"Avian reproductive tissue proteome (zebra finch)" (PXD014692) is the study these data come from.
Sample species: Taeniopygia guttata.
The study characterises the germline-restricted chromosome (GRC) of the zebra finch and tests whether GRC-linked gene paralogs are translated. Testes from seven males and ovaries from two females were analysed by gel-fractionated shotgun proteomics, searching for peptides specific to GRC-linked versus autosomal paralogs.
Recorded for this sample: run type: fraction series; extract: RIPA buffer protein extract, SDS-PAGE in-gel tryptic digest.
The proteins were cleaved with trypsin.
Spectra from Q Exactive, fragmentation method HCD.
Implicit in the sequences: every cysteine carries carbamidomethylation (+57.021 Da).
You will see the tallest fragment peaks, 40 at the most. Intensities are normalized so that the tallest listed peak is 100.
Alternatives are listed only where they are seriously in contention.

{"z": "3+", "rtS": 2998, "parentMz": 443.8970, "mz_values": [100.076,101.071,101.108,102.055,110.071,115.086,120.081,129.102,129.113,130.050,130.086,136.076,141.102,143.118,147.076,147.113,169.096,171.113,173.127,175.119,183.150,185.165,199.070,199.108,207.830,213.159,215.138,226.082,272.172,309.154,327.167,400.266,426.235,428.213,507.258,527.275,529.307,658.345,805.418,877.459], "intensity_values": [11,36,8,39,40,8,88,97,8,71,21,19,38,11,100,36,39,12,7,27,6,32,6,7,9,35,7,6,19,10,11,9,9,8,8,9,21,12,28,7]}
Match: QDLPAFEEKPR
Probability: 99%
PTMs: none
Precursor error: -2.5 ppm
Share of listed intensity explained: 32%
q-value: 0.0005
Neutral mass: 1328.669 Da
What each peak is: 120.081 = Imm-F, 102.055 = Imm-E, 101.071 = a1, 805.418 = y6, 175.119 = y1, 529.307 = y4, 272.172 = y2, 658.345 = y5, 400.266 = y3, 507.258 = b5-H2O, 129.113 = Imm-R, 101.108 = Imm-K, 226.082 = b2-H2O